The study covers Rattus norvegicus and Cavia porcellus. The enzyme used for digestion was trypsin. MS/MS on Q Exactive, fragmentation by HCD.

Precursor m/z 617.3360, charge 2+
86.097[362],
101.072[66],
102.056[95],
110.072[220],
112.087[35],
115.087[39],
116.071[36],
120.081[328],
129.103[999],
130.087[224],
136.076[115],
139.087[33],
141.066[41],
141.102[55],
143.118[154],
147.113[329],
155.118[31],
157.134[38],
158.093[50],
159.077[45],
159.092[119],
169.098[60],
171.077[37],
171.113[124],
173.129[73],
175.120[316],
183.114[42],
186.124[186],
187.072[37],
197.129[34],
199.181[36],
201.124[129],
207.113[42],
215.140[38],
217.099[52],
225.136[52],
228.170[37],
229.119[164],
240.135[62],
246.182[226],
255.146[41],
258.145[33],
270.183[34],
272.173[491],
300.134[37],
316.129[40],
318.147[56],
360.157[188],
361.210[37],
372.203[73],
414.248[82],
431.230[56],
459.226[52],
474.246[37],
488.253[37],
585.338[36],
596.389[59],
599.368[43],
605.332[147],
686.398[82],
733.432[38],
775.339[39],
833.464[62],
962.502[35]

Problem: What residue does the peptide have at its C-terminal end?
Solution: Lysine, i.e. K.

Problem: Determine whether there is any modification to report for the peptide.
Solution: No modification to report.

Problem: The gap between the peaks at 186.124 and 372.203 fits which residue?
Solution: The observed gap, 186.079, agrees with the residue mass of tryptophan (W), 186.079.

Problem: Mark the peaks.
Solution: 147.113 (y1 +K) | 246.182 (y2 +V) | 361.210 (y3 +D) | 605.332 (y5 +PF) | 733.432 (y6 +K) | 186.124 (b2 +GK) | 372.203 (b3 +W) | 129.103 (y1-H2O) | 130.087 (y1-NH3) | 228.170 (y2-H2O) | 169.098 (b2-NH3) | 360.157 (PFD internal) | 459.226 (PFDV internal) | 488.253 (KPFD internal) | 102.056 (Imm-E) | 120.081 (Imm-F) | 159.092 (Imm-W)

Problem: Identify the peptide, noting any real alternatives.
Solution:
1) GKWEKPFDVK (prob. 99%)

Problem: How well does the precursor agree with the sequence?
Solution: Calculated m/z: 617.3350; error: +1.7 ppm.

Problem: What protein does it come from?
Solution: Alpha-1-antiproteinase S (P22325, Cavia porcellus), residues 203 to 212; number of other genes with the same peptide: 3.

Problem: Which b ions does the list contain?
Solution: b2 and b3.

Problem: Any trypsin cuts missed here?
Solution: 1, C-terminal to K2.